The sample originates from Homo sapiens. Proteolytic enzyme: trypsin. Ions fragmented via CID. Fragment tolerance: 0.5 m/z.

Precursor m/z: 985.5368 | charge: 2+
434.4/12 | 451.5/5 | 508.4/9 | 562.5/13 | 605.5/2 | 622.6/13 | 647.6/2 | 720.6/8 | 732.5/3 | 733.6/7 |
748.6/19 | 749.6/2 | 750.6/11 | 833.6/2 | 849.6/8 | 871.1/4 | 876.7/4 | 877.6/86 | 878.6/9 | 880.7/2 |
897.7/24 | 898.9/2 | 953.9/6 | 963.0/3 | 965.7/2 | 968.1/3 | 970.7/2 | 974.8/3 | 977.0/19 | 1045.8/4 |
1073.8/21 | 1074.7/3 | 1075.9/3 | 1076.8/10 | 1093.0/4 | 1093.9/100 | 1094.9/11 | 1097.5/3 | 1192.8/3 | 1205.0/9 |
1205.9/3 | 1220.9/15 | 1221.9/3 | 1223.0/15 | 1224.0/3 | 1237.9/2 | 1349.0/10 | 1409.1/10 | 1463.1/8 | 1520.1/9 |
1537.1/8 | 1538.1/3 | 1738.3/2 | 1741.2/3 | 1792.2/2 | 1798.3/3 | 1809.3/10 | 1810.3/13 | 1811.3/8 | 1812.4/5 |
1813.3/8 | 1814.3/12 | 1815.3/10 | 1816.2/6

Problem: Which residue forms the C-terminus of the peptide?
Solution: K (lysine).

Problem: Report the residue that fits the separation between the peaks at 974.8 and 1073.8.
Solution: The two peaks differ by 99.0; this matches valine (V), residue mass 99.1.

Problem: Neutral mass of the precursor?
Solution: The calculation (m/z − 1.00728) × 2 returns 1969.059 Da.

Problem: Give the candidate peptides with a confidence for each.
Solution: [+304.2071]-EQWEPVFQNGK[+304.2071]
Est. probability: 99%

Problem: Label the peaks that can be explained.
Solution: y7 1093.9, b4 877.6, y5 897.7, b6 1073.8, b3 748.6, parent-H2O++ 977.0, b7 1220.9, y8 1223.0, y3 622.6, b2 562.5, b1 434.4, y7 iso1 1094.9, y4 750.6, b8 1349.0, y9 1409.1, y7-NH3 1076.8, b10 1520.1, b4 iso1 878.6, y8-H2O 1205.0, y2 508.4, a3 720.6, y10 1537.1, a4 849.6, b9 1463.1, y4-NH3 733.6, y1 451.5, a6 1045.8, b7 iso1 1221.9, y10 iso1 1538.1, b5 974.8, b6 iso1 1074.7, y8 iso1 1224.0, y4-H2O 732.5, a7 1192.8, b3 iso1 749.6, y5 iso1 898.9, y3-NH3 605.5, y5-NH3 880.7